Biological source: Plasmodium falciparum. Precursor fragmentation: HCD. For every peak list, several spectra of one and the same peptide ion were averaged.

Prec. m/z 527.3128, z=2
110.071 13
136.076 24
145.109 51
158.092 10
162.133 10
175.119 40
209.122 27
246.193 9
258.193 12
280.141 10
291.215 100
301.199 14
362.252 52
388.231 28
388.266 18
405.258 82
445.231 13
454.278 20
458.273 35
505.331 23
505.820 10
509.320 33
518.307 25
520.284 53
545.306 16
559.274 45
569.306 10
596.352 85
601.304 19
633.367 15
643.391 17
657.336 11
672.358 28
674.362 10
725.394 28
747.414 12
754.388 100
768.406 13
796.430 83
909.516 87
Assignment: [+144.1021]-LAESFAK[+144.1021], probability 99%
Modifications: an iTRAQ 4-plex tag on the N-terminus and an iTRAQ 4-plex tag on K7
Elemental formula: C43[13C]6H80N10[15N]2O13
Calculated mass: 1052.6110 Da
Share of listed intensity explained: 41%
Bond coverage: 6 of 6
Fragment annotation: 145.109 [tag ion] | 258.193 [b1] | 291.215 [y1] | 362.252 [y2] | 458.273 [b3] | 509.320 [y3] | 518.307 [precursor-H2O++] | 545.306 [b4] | 596.352 [y4] | 674.362 [b5-H2O] | 725.394 [y5] | 796.430 [y6]